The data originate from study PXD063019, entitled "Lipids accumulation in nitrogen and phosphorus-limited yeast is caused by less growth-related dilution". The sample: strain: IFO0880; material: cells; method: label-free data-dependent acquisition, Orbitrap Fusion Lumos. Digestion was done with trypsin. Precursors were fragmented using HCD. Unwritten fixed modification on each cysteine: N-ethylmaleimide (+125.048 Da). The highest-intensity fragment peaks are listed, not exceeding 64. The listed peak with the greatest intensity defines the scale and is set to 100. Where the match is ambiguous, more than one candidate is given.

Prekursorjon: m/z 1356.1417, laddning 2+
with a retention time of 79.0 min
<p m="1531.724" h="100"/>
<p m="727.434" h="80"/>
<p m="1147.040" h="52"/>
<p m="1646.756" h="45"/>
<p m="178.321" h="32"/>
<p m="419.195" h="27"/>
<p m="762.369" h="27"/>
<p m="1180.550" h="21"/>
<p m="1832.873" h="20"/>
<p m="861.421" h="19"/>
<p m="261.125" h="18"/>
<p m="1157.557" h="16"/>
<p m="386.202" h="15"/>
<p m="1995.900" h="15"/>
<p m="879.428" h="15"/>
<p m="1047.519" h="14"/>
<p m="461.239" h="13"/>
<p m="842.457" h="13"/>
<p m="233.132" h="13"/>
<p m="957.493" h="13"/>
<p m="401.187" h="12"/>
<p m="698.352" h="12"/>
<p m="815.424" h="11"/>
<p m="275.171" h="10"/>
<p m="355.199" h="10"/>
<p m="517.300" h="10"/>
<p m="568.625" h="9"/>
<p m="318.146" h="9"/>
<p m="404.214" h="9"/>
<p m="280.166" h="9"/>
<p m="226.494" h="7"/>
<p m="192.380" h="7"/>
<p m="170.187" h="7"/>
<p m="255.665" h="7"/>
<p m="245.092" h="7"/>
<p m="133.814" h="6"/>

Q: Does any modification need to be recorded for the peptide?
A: Yes; oxidation on M1.

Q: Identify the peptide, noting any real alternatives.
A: M[+15.9949]LGTPSLYSVDPNYAEDDPLLEQK
Assignment confidence: 99%

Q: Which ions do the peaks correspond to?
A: 233.132 a2; 261.125 b2; 275.171 y2; 318.146 b3; 355.199 b4-CH4SO; 386.202 y3-H2O; 401.187 b4-H2O; 404.214 y3; 419.195 b4; 461.239 internal-PSLY; 517.300 y4; 698.352 b7-H2O; 727.434 y6; 815.424 b8-CH4SO; 842.457 y7; 861.421 b8-H2O; 879.428 b8; 957.493 y8; 1047.519 b10-H2O; 1147.040 y20++; 1157.557 y10; 1180.550 b11; 1531.724 y13; 1646.756 y14; 1832.873 y16; 1995.900 y17